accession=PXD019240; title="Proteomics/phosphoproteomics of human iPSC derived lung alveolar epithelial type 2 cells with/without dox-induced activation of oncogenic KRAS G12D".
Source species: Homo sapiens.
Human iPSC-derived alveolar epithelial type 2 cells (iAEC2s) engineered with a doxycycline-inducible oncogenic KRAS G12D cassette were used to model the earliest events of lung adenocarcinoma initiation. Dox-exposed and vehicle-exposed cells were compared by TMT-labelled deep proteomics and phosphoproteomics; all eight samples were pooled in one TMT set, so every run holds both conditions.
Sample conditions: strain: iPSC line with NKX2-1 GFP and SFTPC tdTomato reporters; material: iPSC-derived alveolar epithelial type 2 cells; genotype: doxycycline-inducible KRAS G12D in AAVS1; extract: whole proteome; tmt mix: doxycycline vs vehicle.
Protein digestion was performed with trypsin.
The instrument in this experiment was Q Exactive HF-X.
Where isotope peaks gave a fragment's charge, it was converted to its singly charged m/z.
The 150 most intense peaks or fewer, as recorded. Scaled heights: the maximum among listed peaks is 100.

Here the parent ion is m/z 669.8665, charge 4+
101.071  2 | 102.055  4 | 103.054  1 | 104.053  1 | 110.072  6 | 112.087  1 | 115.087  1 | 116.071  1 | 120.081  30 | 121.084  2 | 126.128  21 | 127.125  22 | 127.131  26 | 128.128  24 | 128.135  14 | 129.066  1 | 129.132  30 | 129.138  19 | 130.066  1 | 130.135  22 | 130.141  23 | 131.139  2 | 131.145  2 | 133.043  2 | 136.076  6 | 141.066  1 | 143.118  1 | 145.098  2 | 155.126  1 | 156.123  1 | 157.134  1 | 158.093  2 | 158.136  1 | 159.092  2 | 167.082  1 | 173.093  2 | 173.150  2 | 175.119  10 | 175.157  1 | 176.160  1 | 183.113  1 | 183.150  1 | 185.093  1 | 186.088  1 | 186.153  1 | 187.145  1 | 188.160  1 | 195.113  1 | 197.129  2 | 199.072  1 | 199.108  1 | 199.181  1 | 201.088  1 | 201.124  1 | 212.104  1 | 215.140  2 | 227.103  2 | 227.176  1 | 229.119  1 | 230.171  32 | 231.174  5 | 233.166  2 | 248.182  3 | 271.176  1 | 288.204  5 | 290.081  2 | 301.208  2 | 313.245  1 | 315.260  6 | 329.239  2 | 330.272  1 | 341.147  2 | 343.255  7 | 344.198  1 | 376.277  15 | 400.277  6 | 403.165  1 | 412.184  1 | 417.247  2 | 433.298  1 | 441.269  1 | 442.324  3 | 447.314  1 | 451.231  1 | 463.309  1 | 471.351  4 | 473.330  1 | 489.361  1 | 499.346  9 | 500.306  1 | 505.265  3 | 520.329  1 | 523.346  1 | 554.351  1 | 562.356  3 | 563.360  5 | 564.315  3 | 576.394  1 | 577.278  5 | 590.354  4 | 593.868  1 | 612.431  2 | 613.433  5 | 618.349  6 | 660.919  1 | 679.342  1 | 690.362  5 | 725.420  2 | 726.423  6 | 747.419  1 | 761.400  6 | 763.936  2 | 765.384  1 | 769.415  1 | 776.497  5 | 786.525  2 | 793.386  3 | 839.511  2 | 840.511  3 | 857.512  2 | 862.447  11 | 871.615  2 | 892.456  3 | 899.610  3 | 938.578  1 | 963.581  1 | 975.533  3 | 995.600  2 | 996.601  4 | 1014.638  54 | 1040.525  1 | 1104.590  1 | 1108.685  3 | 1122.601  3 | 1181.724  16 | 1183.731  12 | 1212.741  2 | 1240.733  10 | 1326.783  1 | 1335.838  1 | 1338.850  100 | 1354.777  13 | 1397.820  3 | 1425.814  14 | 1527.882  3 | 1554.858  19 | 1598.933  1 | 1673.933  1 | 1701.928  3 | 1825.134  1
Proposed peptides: {"[+229.1629]-AQK[+229.1629]IDPENAEFLTALC[+57.0215]ELR": "almost certain, 99%"}
Molecular formula: C112[13C]8H196N28[15N]2O36S
Calculated mass: 2675.4358 Da
Mass error: +0.4 ppm
Bond coverage: 16 of 18
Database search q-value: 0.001
From protein: Interferon-induced protein with tetratricopeptide repeats 5 (IFIT5, Q13325)
Location: 461-479
Neutral mass: 2675.437 Da
Order not shown by the fragments: Q2-K3, P6-E7
What each peak is:
immonium Q	101.071
immonium E	102.055
immonium R-NH3	112.087
immonium F	120.081
immonium F isotope	121.084
reporter	126.128
reporter	127.125
reporter	127.131
reporter	128.128
reporter	128.135
reporter	129.132
reporter	129.138
reporter	130.135
reporter	130.141
reporter	131.139
reporter	131.145
immonium C(cam)	133.043
y1-NH3	158.093
y1	175.119
intact tag	230.171
intact tag isotope	231.174
y2-NH3	271.176
y2	288.204
b1	301.208
PEN internal	341.147
LC[+57.0215]E internal	403.165
PENA internal	412.184
y3	417.247
y4	577.278
y5	690.362
y6	761.400
b10-NH3++	769.415
b3	786.525
y7	862.447
a4	871.615
b4	899.610
y8	975.533
b5	1014.638
y9-H2O	1104.590
y9	1122.601
a7	1212.741
b7	1240.733
a8	1326.783
b8	1354.777
a9	1397.820
b9	1425.814
b10	1554.858
a11	1673.933
b11	1701.928